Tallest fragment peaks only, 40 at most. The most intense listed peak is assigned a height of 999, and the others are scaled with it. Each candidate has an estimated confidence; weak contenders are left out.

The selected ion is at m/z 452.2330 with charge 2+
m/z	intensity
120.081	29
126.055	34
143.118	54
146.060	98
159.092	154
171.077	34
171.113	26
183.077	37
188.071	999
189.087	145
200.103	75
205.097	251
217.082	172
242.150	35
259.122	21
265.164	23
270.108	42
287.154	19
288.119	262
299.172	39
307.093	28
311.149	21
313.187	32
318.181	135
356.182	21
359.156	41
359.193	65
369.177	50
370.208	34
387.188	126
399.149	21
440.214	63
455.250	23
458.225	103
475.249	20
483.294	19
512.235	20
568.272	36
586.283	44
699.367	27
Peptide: SEAVAQLW
Estimated probability: 0.99
Mods: none | Calculated mass: 902.4498 Da | Share of listed intensity explained: 57% | Bond coverage: 6 of 7 | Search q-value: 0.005 | Order taken from the database: S1-E2
Explained peaks:
143.118	int(AV-CO)
159.092	immonium W
171.113	int(AV)
189.087	a2
200.103	int(AQ)
205.097	y1
217.082	b2
242.150	int(QL)
270.108	b3-H2O
288.119	b3
299.172	int(VAQ)
313.187	int(AQL)
318.181	y2
359.193	a4
369.177	b4-H2O
370.208	int(AVAQ)
387.188	b4
440.214	b5-H2O
458.225	b5
568.272	b6-H2O
586.283	b6
699.367	b7

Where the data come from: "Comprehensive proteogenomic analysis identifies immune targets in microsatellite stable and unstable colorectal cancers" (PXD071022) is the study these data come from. The sample was obtained from Homo sapiens. Recorded for this sample: material: primary tumor tissue (sigmoid colon); clinical group: colon adenocarcinoma; extract: HLA class I peptides (W6/32 immunoprecipitation). Note that the peptides were measured with no protease digestion. Acquisition was done on Orbitrap Ascend.